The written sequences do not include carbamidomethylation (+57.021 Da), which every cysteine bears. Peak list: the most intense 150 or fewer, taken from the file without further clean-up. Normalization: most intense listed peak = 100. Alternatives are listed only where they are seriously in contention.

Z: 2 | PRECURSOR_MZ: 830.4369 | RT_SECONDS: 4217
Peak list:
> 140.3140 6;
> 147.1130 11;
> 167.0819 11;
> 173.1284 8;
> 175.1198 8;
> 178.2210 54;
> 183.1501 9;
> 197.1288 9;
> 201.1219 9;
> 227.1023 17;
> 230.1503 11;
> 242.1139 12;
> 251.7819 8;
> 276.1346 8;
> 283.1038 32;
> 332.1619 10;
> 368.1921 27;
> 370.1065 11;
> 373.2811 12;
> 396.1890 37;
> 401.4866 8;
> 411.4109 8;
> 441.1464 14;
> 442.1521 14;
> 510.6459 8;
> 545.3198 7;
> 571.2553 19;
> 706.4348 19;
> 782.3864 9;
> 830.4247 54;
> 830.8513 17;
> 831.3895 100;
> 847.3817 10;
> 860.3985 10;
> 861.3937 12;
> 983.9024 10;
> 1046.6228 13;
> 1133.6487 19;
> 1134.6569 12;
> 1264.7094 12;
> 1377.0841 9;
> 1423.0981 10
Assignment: (-17.03)-QNGLMSGLMQMLLLK, highly likely, 90%
Error: +2.1 ppm | Bonds covered: 6 of 14 | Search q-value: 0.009 | Source protein: TraB domain-containing protein (TRABD, Q9H4I3) | Location: 140-154 | Species: Homo sapiens
Ions assigned:
* 147.1130 = y1
* 283.1038 = b3
* 332.1619 = int(LMS)
* 368.1921 = a4
* 373.2811 = y3
* 396.1890 = b4
* 1046.6228 = y9
* 1133.6487 = y10
* 1134.6569 = y10 isotope

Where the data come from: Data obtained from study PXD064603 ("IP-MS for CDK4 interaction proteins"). The specimen is from Homo sapiens. Experimental condition: strain: HEK-293T; material: cells; genotype: Flag-CDK4 overexpression; treatment: anti-Flag immunoprecipitation; time: 48 h after transfection; extract: Flag M2-agarose pull-down, SDS-PAGE. The enzyme used for digestion was trypsin. Instrument used: Orbitrap Fusion Lumos. Fragmentation used: HCD.